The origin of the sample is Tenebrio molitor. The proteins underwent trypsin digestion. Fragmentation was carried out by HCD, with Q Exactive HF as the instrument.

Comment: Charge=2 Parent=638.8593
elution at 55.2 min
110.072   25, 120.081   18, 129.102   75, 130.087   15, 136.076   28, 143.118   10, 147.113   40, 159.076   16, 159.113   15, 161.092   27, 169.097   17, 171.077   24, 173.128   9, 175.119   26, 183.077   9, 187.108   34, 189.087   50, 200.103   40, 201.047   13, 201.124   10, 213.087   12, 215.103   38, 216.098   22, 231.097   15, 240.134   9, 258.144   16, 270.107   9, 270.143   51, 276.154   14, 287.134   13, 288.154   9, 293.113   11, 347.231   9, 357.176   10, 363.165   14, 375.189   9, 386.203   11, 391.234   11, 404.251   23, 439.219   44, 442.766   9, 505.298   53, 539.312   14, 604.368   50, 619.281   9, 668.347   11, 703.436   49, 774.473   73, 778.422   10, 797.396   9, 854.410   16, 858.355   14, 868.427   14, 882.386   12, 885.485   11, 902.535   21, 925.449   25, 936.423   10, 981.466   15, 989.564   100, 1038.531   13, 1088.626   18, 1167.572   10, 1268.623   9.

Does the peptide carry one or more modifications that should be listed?
No, there is none to report.

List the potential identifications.
TSVSQAVVTGSLK (99%)

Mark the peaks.
129.102 y1-H2O | 130.087 y1-NH3 | 147.113 y1 | 159.076 internal-TG | 159.113 internal-SV-CO | 161.092 a2 | 169.097 internal-SV-H2O | 171.077 b2-H2O | 173.128 internal-VT-CO | 187.108 internal-SV | 189.087 b2 | 200.103 internal-QA | 201.124 internal-VT | 216.098 internal-SQ | 240.134 internal-VTG-H2O | 258.144 internal-VTG | 270.143 b3-H2O | 287.134 internal-SQA | 288.154 b3 | 347.231 y3 | 357.176 b4-H2O | 375.189 b4 | 386.203 internal-VSQA | 404.251 y4 | 442.766 y9-H2O 2+ | 505.298 y5 | 604.368 y6 | 703.436 y7 | 774.473 y8 | 902.535 y9 | 989.564 y10 | 1088.626 y11

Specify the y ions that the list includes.
y1, y3, y4, y5, y6, y7, y8, y9, y10 and y11.

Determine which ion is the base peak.
At m/z 989.564 the ion is y10, which denotes the last 10 residues (SQAVVTGSLK), charge 1+.

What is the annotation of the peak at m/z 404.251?
Peak m/z 404.251 -> y4: the last 4 residues (GSLK), charge 1+.